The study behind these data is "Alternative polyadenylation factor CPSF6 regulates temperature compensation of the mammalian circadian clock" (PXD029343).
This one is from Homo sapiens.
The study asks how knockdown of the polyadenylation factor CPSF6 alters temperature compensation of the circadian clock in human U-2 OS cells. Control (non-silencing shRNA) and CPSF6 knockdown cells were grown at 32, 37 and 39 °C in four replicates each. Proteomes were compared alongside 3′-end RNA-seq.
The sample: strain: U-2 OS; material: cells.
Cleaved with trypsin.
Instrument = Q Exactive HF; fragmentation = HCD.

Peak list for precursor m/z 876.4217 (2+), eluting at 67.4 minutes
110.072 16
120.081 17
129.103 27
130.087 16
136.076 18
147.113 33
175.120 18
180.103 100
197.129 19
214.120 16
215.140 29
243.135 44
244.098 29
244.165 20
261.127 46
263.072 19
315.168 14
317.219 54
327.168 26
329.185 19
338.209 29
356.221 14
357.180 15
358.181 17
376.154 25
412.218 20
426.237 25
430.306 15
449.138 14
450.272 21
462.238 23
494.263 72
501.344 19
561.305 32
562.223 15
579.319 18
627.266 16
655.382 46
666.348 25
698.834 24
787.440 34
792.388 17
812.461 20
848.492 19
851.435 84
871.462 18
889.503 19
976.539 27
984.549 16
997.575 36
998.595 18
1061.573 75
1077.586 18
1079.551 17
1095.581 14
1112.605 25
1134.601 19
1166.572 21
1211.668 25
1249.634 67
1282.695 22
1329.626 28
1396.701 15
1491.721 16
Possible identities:
1. LM(ox)DGEEPLPM(ox)LPSYK - 0.99
Calculated mass: 1750.8158 Da | Explained intensity: 32% | Protein: DNA topoisomerase 2-alpha (TOP2A, P11388) | Taxon: Homo sapiens
What each peak is:
  851.44 y7
  1061.57 y9
  494.26 y4
  261.13 b2
  997.58 y9-CH4SO
  787.44 y7-CH4SO
  147.11 y1
  129.10 y1-H2O
  376.15 b3
  197.13 b2-CH4SO
  136.08 immonium Y
  358.18 internal-LPM(ox)
  130.09 y1-NH3
  627.27 b6-CH4SO
  1491.72 y13
  562.22 b5
  449.14 internal-M(ox)DGE